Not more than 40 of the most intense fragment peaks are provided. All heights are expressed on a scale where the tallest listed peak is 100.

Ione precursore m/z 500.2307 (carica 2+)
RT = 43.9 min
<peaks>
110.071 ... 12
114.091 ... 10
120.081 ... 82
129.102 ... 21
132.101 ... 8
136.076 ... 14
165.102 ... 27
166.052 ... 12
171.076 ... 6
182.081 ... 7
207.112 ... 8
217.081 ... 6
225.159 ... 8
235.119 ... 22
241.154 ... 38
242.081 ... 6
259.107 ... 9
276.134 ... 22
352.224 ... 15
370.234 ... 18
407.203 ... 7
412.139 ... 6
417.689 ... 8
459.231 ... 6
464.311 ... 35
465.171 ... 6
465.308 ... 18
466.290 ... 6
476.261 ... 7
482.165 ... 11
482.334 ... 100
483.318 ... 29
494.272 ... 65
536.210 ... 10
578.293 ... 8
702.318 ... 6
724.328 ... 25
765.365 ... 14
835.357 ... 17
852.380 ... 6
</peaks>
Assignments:
imm(F) 120.081
y5 494.272
y7 724.328
b2 276.134
y8-NH3 835.357
imm(H) 110.071
y1-H2O 114.091
b2-NH3 259.107
y1 132.101
y8-H2O(2+) 417.689
DDPH internal 465.171
y8 852.380
Ranked matches:
  FQDDPHAGL - 99%
Elemental formula: C44H62N12O15
Precursor error: +1.1 ppm
Matched intensity: 37%
Protein: Zinc finger HIT domain-containing protein 1 (ZNHIT1, O43257)
Observed mass: 998.447 Da
Order not shown by the fragments: P5-G8

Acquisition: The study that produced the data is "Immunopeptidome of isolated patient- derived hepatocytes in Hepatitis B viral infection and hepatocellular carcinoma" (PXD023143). The biological source of the sample is Homo sapiens. Conditions of this sample: extract: HLA-I bound peptides (immunoprecipitation). The peptides under study were measured in the absence of a protease digestion step. Recorded with HCD fragmentation (instrument: Orbitrap Fusion Lumos).